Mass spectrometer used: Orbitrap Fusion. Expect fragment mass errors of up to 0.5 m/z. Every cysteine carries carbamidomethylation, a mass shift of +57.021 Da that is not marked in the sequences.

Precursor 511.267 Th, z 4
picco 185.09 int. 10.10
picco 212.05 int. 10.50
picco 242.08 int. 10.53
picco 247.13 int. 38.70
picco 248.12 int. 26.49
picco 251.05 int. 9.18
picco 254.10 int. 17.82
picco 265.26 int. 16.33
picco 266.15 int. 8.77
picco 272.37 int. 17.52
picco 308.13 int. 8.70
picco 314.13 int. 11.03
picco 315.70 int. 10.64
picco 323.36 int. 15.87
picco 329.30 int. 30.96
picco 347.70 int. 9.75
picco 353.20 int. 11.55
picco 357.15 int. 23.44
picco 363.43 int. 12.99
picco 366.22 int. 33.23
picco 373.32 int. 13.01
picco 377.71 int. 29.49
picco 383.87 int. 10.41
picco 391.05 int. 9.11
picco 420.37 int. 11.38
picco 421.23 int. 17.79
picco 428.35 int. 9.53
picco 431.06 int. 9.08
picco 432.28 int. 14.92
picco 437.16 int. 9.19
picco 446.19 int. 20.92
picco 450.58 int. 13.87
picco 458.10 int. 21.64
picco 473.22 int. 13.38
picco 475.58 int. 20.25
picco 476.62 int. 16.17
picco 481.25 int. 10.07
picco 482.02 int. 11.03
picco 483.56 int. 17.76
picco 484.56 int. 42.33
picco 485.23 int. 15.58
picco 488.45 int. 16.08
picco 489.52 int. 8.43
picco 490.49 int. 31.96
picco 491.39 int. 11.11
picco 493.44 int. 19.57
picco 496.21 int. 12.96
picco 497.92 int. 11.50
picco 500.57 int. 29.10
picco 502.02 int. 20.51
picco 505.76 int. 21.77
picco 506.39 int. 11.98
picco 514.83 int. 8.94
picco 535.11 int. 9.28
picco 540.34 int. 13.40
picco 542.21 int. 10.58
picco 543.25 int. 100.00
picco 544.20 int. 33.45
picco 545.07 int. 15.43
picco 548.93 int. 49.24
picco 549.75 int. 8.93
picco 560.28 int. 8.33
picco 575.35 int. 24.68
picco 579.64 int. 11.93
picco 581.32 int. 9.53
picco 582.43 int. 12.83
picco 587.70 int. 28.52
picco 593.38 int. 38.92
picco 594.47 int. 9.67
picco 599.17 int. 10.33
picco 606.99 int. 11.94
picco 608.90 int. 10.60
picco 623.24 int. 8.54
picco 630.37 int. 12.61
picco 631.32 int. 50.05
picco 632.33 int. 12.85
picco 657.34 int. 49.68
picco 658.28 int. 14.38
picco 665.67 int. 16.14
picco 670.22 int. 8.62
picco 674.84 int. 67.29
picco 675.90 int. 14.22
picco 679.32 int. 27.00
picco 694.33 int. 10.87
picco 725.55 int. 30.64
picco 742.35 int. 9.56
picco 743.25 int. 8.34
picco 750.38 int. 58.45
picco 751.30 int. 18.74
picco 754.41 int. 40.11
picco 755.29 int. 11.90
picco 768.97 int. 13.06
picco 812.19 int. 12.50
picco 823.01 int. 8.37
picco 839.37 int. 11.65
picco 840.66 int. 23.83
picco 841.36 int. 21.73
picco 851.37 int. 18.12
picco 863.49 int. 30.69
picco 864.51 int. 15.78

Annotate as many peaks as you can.
- 185.09: y1
- 446.19: y4
- 543.25: y5
- 679.32: y6
- 750.38: y7
- 863.49: y8
- 631.32: y12++
- 674.84: y13++
- 725.55: y14++
- 768.97: y15++
- 694.33: b7
- 247.13: b2-H2O
- 851.37: b9-NH3
- 254.10: y2-H2O or b5++
- 593.38: b6 or y18+++
- 544.20: y5 isotope
- 751.30: y7 isotope
- 864.51: y8 isotope

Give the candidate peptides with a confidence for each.
K(+8)QPGSSTSSSSHLAK(+8)PSSSR(+10) (firm)

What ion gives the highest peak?
The signal at m/z 543.25 corresponds to y5, namely the last 5 residues (PSSSR), charge 1+.